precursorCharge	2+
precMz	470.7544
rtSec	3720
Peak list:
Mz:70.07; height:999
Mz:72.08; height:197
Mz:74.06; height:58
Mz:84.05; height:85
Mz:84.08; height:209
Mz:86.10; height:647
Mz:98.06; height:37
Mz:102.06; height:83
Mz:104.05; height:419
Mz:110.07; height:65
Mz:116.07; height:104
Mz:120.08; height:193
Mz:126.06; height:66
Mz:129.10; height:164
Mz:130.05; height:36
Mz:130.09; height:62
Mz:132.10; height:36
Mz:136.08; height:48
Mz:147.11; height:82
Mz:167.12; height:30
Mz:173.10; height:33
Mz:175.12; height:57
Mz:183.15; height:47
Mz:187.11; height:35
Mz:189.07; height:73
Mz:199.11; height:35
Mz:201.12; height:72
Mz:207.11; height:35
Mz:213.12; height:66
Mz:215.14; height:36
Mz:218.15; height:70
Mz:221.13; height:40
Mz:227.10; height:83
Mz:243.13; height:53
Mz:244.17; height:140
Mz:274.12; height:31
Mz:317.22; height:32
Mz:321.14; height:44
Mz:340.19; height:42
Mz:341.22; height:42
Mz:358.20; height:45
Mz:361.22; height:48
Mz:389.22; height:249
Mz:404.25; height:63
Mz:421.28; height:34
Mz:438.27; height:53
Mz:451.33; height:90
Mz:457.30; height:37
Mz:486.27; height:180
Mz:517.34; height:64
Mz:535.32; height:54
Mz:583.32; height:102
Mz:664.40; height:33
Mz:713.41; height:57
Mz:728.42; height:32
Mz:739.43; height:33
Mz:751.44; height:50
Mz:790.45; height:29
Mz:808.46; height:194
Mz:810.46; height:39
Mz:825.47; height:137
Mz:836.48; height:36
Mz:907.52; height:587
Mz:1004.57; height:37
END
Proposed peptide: MGSFLSVAK picked at isotope +1, probability 0.99
Modified residues: none
Chemical formula: C42H70N10O12S
Explained intensity: 38%
Bond coverage: 8 of 8
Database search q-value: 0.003
Peak annotations:
72.08 imm V
84.08 imm K-NH3
86.10 imm L/I
104.05 imm M
120.08 imm F
129.10 y1-H2O
130.09 y1-NH3
147.11 y1
189.07 b2
201.12 y2-NH3
218.15 y2
317.22 y3
404.25 y4
517.34 y5
664.40 y6
751.44 y7
790.45 y8-H2O
808.46 y8

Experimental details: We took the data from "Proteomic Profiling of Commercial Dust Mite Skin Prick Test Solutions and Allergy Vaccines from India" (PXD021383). Sample details: extract: tryptic digest. The peptides come from proteins digested with trypsin. Acquisition was done on Q Exactive.